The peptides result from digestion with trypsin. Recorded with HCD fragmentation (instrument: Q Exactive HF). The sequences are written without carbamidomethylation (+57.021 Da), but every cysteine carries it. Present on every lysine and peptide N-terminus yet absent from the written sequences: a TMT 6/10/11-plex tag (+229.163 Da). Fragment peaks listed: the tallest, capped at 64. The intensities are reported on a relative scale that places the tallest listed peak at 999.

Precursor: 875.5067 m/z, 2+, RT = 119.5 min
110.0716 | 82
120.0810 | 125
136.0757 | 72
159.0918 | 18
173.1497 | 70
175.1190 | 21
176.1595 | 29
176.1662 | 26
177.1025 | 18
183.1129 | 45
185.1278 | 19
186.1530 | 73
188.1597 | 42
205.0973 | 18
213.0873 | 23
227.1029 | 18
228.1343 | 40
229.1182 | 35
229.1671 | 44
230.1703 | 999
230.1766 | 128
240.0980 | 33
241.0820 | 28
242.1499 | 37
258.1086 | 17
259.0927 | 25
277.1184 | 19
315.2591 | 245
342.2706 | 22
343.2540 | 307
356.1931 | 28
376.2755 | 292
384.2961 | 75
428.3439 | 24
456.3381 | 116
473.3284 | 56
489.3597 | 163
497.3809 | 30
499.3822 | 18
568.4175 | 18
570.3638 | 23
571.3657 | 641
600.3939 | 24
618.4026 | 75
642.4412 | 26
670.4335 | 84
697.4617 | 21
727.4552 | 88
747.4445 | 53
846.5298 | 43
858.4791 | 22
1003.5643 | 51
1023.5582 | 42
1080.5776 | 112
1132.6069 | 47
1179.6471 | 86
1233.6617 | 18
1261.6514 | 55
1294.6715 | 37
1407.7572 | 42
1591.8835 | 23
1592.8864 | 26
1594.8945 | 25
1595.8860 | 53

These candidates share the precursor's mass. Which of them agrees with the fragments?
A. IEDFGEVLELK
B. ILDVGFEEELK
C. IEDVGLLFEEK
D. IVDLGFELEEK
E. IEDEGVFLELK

B, sequence ILDVGFEEELK.

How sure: secure
Fragment assignments:
120.0810 → imm(F)
177.1025 → internal GF-CO
205.0973 → internal GF
229.1182 → internal LD
230.1703 → tag ion
241.0820 → internal EE-H2O
259.0927 → internal EE
277.1184 → internal FE
315.2591 → a1+
343.2540 → b1+
376.2755 → y1+
428.3439 → a2+
456.3381 → b2+
489.3597 → y2+
571.3657 → b3+
600.3939 → y3-H2O+
618.4026 → y3+
642.4412 → a4+
670.4335 → b4+
727.4552 → b5+
747.4445 → y4+
858.4791 → y5-H2O+
1003.5643 → b7+
1023.5582 → y6+
1080.5776 → y7+
1132.6069 → b8+
1179.6471 → y8+
1233.6617 → a9+
1261.6514 → b9+
1294.6715 → y9+
1407.7572 → y10+